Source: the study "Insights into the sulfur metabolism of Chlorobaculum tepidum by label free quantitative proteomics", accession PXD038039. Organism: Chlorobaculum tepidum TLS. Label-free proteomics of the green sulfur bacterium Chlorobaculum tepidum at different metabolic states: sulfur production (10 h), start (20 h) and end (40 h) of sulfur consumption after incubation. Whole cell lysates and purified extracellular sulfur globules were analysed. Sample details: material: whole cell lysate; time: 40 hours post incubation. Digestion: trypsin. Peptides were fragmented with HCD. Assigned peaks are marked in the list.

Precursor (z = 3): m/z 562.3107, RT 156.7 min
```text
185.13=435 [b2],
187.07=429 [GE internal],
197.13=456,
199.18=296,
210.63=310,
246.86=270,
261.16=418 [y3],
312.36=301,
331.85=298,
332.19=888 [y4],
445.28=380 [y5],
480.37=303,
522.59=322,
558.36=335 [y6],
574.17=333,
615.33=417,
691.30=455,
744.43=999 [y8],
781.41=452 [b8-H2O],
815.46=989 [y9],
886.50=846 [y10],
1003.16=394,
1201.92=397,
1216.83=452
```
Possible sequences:
  LAVGDEITAAGELLAGGK, probability 0.99
Formula: C73H125N19O26
Mass error: +3.5 ppm
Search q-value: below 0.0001
Protein: Carbamoyltransferase (hypF, Q8KBJ0)
Position in protein: 213-230